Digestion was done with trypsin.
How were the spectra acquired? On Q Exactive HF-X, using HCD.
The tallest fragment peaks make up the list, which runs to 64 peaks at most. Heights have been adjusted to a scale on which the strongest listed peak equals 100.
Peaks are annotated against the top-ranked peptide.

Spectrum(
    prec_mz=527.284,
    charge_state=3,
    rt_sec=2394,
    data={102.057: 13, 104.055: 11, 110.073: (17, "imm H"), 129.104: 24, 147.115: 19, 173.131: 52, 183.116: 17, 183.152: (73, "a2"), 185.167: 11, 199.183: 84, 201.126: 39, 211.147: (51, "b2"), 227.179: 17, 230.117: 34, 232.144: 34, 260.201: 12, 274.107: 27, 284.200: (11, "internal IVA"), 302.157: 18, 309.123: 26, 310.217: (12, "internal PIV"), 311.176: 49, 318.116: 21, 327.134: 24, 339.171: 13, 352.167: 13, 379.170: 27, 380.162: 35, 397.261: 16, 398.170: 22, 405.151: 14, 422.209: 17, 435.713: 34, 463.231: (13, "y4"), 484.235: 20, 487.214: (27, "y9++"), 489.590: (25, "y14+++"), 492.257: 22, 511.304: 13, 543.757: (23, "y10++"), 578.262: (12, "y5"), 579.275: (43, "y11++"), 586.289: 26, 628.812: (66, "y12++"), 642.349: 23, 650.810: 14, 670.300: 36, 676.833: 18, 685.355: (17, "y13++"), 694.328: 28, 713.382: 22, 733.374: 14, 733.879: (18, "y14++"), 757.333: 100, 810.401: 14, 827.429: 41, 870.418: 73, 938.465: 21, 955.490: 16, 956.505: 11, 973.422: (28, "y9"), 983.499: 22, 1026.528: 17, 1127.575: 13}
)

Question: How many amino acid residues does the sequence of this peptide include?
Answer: The peptide is 15 residues long.

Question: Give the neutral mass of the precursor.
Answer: By the relation M = (m/z − 1.00728) × 3, M is 1578.830 Da.

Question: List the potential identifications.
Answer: IPIVAISGNHDSSNR
P(correct): 99%